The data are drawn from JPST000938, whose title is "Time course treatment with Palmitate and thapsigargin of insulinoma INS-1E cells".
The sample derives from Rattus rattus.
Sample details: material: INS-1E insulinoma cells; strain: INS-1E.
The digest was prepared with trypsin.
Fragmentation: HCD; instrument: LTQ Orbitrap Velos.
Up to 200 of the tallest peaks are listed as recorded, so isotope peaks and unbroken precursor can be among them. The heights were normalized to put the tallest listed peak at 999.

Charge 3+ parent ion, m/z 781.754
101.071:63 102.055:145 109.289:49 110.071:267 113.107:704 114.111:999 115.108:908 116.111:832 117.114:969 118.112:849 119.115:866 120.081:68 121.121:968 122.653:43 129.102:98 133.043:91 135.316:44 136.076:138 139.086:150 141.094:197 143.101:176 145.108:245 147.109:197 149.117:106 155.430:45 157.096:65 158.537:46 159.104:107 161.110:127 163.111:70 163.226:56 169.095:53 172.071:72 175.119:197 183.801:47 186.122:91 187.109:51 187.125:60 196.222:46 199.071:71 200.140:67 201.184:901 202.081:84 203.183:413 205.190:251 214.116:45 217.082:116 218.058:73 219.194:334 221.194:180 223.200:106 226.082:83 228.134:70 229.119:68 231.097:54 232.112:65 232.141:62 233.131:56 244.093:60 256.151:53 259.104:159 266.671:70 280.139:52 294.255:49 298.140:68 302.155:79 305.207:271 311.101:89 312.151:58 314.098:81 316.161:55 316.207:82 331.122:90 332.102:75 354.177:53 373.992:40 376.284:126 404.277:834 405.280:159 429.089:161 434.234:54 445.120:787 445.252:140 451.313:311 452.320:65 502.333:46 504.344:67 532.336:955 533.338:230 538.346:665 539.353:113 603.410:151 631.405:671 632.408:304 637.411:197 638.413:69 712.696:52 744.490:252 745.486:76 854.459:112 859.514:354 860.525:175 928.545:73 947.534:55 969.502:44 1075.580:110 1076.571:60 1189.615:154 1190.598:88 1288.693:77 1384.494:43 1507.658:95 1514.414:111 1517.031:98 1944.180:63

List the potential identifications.
(itraq8)-VQVLDSENVSNGC(cam)VSK(itraq8) - very strong

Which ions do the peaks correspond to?
114.111 reporter
117.114 reporter
121.121 reporter
532.336 b2
115.108 reporter
119.115 reporter
118.112 reporter
404.277 b1
116.111 reporter
113.107 reporter
631.405 b3
538.346 y2
859.514 b5
451.313 y1
632.408 b3 iso1
305.207 whole tag
744.490 b4
533.338 b2 iso1
637.411 y3
860.525 b5 iso1
405.280 b1 iso1
259.104 int(SNG)
1189.615 b8
603.410 a3
102.055 imm(E)
376.284 a1
539.353 y2 iso1
854.459 y5
1075.580 b7
133.043 imm(C(cam))
331.122 int(SEN)
314.098 int(DSE-H2O)
1288.693 b9
745.486 b4 iso1
332.102 int(DSE)
928.545 b6-H2O
638.413 y3 iso1
504.344 a2
452.320 y1 iso1
101.071 imm(Q)
1076.571 b7 iso1